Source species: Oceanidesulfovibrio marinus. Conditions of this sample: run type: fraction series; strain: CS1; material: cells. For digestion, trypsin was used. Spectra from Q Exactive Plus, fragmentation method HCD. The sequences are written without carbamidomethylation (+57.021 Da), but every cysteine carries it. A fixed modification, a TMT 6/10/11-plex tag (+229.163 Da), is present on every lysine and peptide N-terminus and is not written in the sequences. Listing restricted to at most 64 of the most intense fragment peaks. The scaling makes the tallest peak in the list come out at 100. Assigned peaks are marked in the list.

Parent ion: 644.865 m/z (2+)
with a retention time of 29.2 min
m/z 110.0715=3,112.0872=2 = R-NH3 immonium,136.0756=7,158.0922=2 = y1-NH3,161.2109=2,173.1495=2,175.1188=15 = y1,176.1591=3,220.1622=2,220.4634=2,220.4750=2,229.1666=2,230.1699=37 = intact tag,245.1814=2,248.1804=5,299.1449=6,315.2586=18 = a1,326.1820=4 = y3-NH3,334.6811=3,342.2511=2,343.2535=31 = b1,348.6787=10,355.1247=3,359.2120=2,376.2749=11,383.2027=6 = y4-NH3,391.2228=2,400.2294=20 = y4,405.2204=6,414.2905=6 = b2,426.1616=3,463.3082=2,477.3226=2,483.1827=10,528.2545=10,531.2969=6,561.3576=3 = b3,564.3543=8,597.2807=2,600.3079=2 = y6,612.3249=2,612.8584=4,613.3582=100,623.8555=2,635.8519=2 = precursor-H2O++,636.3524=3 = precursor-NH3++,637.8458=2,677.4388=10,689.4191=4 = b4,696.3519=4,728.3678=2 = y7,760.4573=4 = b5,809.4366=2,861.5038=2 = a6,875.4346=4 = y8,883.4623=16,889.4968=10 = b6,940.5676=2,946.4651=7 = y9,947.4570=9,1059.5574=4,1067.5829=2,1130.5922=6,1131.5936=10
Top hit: LAFQAEGPAR
Confidence: confident, 99%
Competing matches: nothing close
Calculated mass: 1287.7138 Da | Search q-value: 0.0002 | Order not fixed by the main ion series: G7-A9